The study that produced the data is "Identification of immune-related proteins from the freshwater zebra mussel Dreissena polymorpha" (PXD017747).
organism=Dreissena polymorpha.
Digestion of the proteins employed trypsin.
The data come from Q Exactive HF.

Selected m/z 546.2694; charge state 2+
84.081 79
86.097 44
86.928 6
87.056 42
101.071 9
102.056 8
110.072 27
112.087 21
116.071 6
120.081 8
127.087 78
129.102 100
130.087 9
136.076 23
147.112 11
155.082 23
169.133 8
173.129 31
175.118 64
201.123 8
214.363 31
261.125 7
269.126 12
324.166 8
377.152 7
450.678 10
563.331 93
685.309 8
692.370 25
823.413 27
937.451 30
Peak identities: [(175.118, "y1"), (563.331, "y4"), (692.370, "y5"), (823.413, "y6"), (937.451, "y7"), (155.082, "b2"), (269.126, "b3"), (127.087, "a2"), (261.125, "int PY"), (84.081, "imm. K-NH3"), (87.056, "imm. N"), (102.056, "imm. E"), (112.087, "imm. R-NH3"), (136.076, "imm. Y")]
Peptide call: GPNMEPYKR
How sure: 0.99
Calculated monoisotopic mass: 1090.5230 Da
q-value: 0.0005
Protein: Uncharacterized protein (DPMN_026635, A0A9D4LRI0)
Position in protein: 263-271
Precursor neutral mass: 1090.524 Da
Stretches of unproven order: G1-P2, P6-K8